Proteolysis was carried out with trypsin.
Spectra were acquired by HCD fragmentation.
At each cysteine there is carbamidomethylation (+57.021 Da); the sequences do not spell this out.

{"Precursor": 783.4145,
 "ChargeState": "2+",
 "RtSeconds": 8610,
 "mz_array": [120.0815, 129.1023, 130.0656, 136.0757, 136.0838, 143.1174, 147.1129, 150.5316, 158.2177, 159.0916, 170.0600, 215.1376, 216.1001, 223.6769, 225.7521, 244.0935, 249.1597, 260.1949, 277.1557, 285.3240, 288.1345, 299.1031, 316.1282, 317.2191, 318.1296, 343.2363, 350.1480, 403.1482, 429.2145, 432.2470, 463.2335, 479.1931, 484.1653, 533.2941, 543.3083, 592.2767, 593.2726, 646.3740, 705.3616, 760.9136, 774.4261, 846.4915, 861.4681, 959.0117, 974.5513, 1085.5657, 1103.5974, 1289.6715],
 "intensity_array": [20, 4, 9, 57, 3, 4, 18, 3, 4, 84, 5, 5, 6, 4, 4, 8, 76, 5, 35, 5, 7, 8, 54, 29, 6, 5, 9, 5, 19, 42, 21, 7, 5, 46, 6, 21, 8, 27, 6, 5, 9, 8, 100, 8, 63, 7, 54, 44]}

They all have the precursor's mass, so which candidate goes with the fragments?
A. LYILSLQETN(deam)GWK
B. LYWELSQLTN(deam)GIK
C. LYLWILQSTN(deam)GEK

B
Matches (b and y ions) = 3 for A, 15 for B and 3 for C.

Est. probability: 99%
Assigned peaks: 129.1023 [y1-H2O], 136.0757 [imm. Y], 147.1129 [y1], 159.0916 [imm. W], 215.1376 [internal-LT], 216.1001 [internal-SQ], 249.1597 [a2], 260.1949 [y2], 277.1557 [b2], 288.1345 [internal-WE-CO], 316.1282 [internal-WE], 317.2191 [y3], 350.1480 [internal-YW], 429.2145 [internal-WEL], 432.2470 [y4], 463.2335 [b3], 479.1931 [internal-YWE], 533.2941 [y5], 592.2767 [b4], 646.3740 [y6], 705.3616 [b5], 774.4261 [y7], 861.4681 [y8], 974.5513 [y9], 1103.5974 [y10], 1289.6715 [y11]